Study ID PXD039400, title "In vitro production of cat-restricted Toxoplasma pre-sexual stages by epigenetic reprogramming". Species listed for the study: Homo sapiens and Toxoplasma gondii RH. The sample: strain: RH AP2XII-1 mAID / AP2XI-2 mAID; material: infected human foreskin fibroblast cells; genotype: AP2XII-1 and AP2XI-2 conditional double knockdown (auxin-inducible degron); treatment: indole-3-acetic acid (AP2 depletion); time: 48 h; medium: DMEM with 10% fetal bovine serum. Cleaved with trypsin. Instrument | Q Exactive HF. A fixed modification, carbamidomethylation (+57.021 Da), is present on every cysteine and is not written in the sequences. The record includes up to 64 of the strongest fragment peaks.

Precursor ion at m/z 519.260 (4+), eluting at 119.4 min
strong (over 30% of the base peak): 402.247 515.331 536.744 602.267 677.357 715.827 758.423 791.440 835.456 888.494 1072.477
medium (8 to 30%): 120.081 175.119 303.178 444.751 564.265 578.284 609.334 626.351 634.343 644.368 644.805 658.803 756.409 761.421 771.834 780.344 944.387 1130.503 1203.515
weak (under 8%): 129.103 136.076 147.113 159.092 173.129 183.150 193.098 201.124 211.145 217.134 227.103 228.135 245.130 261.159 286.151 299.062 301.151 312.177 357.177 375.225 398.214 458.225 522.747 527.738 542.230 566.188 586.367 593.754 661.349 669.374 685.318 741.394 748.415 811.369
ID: KGDWGNREEMINELVQR
Estimated confidence: very high, 99%
Competing matches: none in contention
Chemical formula: C87H140N28O29S | Monoisotopic mass: 2073.0062 Da | Matched intensity: 47% | Bonds covered: 9 of 16 | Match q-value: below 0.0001 | Stretches of unproven order: K1-D3, W4-E9
What each peak is:
- imm W, 159.092
- y1, 175.119
- internal IN, 228.135
- internal MI, 245.130
- y2-NH3, 286.151
- b3, 301.151
- y2, 303.178
- internal INE, 357.177
- y3, 402.247
- y4, 515.331
- b9-H2O^2+, 527.738
- b9^2+, 536.744
- b10-NH3^2+, 593.754
- b10^2+, 602.267
- y5-H2O, 626.351
- y5, 644.368
- b11^2+, 658.803
- b12^2+, 715.827
- y6-NH3, 741.394
- y6, 758.423
- b13-NH3^2+, 771.834
- b13^2+, 780.344
- b9, 1072.477
- b10, 1203.515